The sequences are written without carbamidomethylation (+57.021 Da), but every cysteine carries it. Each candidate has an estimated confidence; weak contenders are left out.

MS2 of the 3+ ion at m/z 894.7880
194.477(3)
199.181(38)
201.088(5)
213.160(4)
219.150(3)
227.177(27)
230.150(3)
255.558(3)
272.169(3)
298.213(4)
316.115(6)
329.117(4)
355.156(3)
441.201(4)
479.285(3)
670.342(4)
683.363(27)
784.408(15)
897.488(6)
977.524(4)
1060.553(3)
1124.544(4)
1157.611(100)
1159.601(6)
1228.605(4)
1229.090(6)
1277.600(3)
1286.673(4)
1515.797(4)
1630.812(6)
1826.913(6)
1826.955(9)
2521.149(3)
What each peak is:
272.169: y2 +PR
683.363: y5 +PWQ
784.408: y6 +T
897.488: y7 +L
1060.553: y8 +Y
1157.611: y9 +P
1515.797: y12 +ETK
1630.812: y13 +D
1826.955: y15 +PV
1228.605: y21^2
227.177: b2 +LL
298.213: b3 +A
199.181: a2
201.088: internal AE
230.150: internal TK
316.115: internal AED
441.201: internal PVDE
670.342: internal PVDETK
Interpretation: LLAEDAENPVDETKPYLTPWQPR - 99%
Modified residues: none; Formula: C121H184N30O39; Precursor mass error: +3.2 ppm; Share of listed intensity explained: 82%; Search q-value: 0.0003; Measured neutral mass: 2681.342 Da; Order not fixed by the main ion series: E4-N8, P9-V10, E12-K14, P19-Q21, P22-R23

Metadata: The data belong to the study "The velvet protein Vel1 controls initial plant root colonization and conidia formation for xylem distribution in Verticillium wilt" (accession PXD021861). Material from Verticillium dahliae JR2 was analysed. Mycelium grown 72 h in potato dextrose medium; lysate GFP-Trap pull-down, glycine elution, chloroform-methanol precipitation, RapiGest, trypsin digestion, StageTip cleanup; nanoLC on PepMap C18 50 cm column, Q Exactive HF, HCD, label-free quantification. Experimental condition: strain: JR2; material: mycelium; medium: potato dextrose medium; time: 72 h growth; extract: GFP-Trap affinity pull-down. Protease for the digest: trypsin. Note that the instrument was Q Exactive HF. These are deconvoluted peaks, so an ion of higher charge, the precursor included, can appear at its 1+ m/z.